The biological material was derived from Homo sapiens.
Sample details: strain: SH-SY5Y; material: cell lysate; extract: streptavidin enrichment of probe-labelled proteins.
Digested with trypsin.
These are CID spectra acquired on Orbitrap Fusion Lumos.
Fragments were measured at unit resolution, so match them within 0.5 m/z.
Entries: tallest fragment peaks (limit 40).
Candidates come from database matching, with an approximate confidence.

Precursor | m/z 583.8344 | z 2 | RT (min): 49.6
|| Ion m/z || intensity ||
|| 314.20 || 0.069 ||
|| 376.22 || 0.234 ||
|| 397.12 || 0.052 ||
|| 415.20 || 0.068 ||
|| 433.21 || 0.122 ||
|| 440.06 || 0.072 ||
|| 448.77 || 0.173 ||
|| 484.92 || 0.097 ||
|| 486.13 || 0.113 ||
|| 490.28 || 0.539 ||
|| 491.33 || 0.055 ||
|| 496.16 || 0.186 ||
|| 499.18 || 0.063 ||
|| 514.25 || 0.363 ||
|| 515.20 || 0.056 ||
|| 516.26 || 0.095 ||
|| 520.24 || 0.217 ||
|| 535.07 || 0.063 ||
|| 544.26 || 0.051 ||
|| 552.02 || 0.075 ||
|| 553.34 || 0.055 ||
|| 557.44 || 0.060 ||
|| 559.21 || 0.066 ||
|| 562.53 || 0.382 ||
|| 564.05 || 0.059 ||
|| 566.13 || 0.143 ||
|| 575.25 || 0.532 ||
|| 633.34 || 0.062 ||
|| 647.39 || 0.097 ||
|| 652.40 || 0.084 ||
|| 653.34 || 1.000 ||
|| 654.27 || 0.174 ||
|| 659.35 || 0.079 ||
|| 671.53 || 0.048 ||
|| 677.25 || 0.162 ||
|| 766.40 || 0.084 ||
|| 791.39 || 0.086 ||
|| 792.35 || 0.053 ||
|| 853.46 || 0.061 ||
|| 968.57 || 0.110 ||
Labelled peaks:
314.20 b(3)
376.22 y(1)
484.92 y(6)^2
490.28 y(2)
491.33 y(2) 13C
496.16 b(5)-18
514.25 b(5)
515.20 b(5) 13C
575.25 p-18^2
653.34 y(3)
654.27 y(3) 13C
659.35 b(6)-18
677.25 b(6)
766.40 y(4)
791.39 b(7)
792.35 b(7) 13C
853.46 y(5)
968.57 y(6)
Proposed peptide: VVDSLYNK[TMT6plex]
Posterior probability: 0.99
Elemental formula: C50[13C]4H88N11[15N]O16
Theoretical neutral mass: 1165.6546 Da
Mass error: -0.3 ppm
Explained intensity: 64%
Cleavages seen: 6 of 7
Source protein: 26S proteasome non-ATPase regulatory subunit 11 (PSMD11, O00231)
Location: 410-417
Order taken from the database: none